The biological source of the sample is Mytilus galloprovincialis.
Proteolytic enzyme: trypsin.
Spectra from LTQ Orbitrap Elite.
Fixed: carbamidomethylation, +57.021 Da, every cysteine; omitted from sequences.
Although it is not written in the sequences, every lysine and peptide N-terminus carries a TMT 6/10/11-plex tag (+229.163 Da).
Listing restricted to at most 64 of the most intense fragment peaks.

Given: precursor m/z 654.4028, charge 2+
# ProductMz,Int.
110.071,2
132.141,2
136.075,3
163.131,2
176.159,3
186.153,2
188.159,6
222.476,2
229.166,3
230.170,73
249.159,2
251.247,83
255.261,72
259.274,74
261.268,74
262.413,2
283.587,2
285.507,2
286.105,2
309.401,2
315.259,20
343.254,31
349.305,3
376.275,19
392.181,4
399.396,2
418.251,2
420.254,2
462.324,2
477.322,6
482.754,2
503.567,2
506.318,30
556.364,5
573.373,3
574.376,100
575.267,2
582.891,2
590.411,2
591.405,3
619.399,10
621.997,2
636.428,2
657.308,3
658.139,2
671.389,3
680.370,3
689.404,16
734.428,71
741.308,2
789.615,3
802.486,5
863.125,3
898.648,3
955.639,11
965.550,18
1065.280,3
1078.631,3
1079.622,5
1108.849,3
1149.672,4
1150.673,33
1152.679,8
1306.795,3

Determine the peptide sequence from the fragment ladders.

The precursor at m/z 654.4028 with charge 2+ has a neutral mass of 1306.791 Da.

The y series goes from the C-terminus, and its starting value is water plus a proton (19.018):
y1 376.275: +357.257 = K(+229.16)
y2 477.322: +101.047 = T
y3 574.376: +97.054 = P
y4 689.404: +115.028 = D
y5 802.486: +113.082 = L/I
y6 965.550: +163.064 = Y
Gap from the last y ion to MH+: 342.25 = L/I with the terminal +229.16

b ions: N-terminus first, starting mass one proton (1.007):
b1 343.254: +342.247 = L/I with the terminal +229.16
b2 506.318: +163.064 = Y
b3 619.399: +113.081 = L/I
b4 734.428: +115.029 = D
What is left from the last b ion to MH+ less water: 555.36 = residues left unassigned

The match is LYLDPTK (calculated mass 1306.790 Da). These steps cannot tell L from I.

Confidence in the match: 99%
What each peak is: 136.075 is immonium Y | 230.170 is whole tag | 315.259 is a1 | 343.254 is b1 | 376.275 is y1 | 392.181 is internal-YLD | 477.322 is y2 | 506.318 is b2 | 556.364 is y3-H2O | 574.376 is y3 | 591.405 is a3 | 619.399 is b3 | 671.389 is y4-H2O | 689.404 is y4 | 734.428 is b4 | 802.486 is y5 | 965.550 is y6